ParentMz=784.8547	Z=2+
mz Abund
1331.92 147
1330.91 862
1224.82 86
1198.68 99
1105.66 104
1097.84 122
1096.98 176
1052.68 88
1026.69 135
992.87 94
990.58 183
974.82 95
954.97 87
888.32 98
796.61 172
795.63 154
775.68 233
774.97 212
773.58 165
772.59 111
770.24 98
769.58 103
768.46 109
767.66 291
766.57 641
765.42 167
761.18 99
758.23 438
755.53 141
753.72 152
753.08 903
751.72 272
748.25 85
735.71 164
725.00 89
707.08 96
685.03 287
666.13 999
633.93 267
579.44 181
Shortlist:
* THPQDGPAAM[+15.9949]AEEAK - fairly high, 90%
Chemical formula: C64H101N19O25S | Monoisotopic mass: 1567.6937 Da | Matched intensity: 29% | Bond coverage: 4 of 14 | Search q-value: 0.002 | Neutral mass: 1567.695 Da
Assignments: b5 (579.44), y13++ (666.13), y7 (765.42), y10 (990.58), y11 (1105.66), y13 (1330.91), y13 13C (1331.92)

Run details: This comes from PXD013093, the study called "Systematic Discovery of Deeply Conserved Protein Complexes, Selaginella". organism=Selaginella moellendorffii. Experimental condition: run type: fraction series; material: green tissue; extract: native protein extract, size exclusion chromatography; fraction: SEC fraction 30. The peptides come from proteins digested with trypsin. Mass spectrometer used: Orbitrap Fusion Lumos. MS2 resolution: low (0.5 m/z tolerance).